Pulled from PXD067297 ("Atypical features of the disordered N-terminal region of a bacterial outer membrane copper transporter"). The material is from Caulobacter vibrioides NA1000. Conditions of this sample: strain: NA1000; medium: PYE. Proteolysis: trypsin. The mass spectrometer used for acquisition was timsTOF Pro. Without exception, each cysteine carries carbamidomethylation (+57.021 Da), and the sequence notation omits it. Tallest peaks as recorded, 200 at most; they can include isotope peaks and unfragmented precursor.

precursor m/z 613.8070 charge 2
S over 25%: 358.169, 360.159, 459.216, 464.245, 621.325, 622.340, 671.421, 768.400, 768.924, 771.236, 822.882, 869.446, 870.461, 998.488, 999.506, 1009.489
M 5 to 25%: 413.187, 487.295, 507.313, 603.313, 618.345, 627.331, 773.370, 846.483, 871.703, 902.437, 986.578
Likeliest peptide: DLETFDAFLR
ID confidence: probable, 90%
PTMs: none
Formula: C56H83N13O18
Precursor mass error: +1.3 ppm
Intensity explained: 23%
Bond coverage: 3 of 9
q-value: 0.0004
Protein: Ribosomal RNA large subunit methyltransferase J (rlmJ, A0A0H3C6L3)
Position in protein: 198-207
Precursor neutral mass: 1225.599 Da
Peak annotations:
768.400 → y6
869.446 → y7
998.488 → y8